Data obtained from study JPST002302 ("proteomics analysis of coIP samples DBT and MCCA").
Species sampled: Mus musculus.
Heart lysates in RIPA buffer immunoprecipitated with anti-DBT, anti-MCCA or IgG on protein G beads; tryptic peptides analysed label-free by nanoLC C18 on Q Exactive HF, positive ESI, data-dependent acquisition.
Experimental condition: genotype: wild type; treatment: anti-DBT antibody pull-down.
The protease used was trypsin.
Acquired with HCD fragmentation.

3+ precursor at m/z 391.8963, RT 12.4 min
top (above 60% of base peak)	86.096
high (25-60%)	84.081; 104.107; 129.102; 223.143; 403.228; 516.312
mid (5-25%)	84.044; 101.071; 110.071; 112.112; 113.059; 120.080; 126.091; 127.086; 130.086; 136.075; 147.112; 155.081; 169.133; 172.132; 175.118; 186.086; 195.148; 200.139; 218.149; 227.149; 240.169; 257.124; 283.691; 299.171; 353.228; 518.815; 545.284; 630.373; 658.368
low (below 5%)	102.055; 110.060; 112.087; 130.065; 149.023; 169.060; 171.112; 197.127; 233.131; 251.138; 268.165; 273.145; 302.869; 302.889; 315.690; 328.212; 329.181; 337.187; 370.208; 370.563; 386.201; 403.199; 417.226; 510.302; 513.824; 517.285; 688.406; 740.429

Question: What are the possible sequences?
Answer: M[Oxidation]LRQILGQAK
Probability correct: 0.99

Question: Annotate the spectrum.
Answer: 84.04 [imm(Q-NH3)]; 84.08 [imm(K-NH3)]; 86.10 [imm(L/I)]; 101.07 [imm(Q)]; 112.09 [imm(R-NH3)]; 129.10 [y1-H2O]; 130.09 [y1-NH3]; 147.11 [y1]; 171.11 [int(LG)]; 186.09 [int(GQ)]; 197.13 [b2-CH4SO]; 200.14 [y2-H2O]; 218.15 [y2]; 233.13 [a2]; 257.12 [int(GQA)]; 273.15 [b4 2+]; 299.17 [int(LGQ)]; 329.18 [y3-NH3]; 353.23 [b3-CH4SO]; 370.21 [int(LGQA)]; 370.56 [prec-CH4SO 3+]; 386.20 [y4-NH3]; 403.23 [y4]; 417.23 [b3]; 513.82 [y9 2+]; 516.31 [y5]; 545.28 [b4]; 630.37 [a5]; 658.37 [b5]; 740.43 [y7-NH3]

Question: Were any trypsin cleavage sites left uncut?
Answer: 1 altogether: after R3.

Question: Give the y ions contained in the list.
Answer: y1, y2, y4, y5 and y9.

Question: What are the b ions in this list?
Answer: b3, b4 and b5.

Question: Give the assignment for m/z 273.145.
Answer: m/z 273.145 corresponds to b4 2+, i.e. the first 4 residues (MLRQ), charge 2+.